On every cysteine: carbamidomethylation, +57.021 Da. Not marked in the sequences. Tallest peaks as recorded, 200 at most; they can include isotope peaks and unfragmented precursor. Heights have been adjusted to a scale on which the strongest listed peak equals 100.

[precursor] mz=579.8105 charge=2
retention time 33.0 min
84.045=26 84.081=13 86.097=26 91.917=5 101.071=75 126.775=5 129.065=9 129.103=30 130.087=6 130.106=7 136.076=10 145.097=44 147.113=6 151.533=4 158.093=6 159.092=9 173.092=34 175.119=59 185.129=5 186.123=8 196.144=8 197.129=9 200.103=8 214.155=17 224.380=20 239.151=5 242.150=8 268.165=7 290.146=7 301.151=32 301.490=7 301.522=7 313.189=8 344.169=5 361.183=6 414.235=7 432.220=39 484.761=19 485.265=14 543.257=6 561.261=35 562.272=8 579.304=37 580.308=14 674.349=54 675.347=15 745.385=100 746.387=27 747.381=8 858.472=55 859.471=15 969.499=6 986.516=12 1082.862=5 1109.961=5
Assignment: TAQLALEAADR
Posterior probability: 0.99
PTMs: none | Formula: C48H83N15O18 | Monoisotopic mass: 1157.6041 Da | Precursor mass error: +2.1 ppm | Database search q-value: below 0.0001 | From protein: 2,3-bisphosphoglycerate-dependent phosphoglycerate mutase (gpmA, A0ABY6I7I8) | Protein positions: 68-78 | Protein's organism: Streptomyces peucetius | Observed mass: 1157.606 Da
Peaks accounted for: 175.119 (y1), 290.146 (y2), 361.183 (y3), 432.220 (y4), 561.261 (y5), 674.349 (y6), 745.385 (y7), 858.472 (y8), 986.516 (y9), 173.092 (b2), 301.151 (b3), 414.235 (b4), 158.093 (y1-NH3), 543.257 (y5-H2O), 969.499 (y9-NH3), 484.761 (y9-H2O++), 145.097 (a2), 185.129 (int. LA), 200.103 (int. AQ), 214.155 (int. QL-CO), 242.150 (int. QL), 313.189 (int. AQL), 84.045 (imm(E-H2O)), 86.097 (imm(L/I)), 101.071 (imm(Q)), 485.265 (y9-H2O++ isotope), 675.347 (y6 isotope), 746.387 (y7 isotope), 859.471 (y8 isotope)

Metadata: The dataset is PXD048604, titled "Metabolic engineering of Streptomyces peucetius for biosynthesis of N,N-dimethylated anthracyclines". The sample material stems from Streptomyces peucetius subsp. caesius. For digestion, trypsin was used. Fragmentation: HCD; instrument: Q Exactive HF.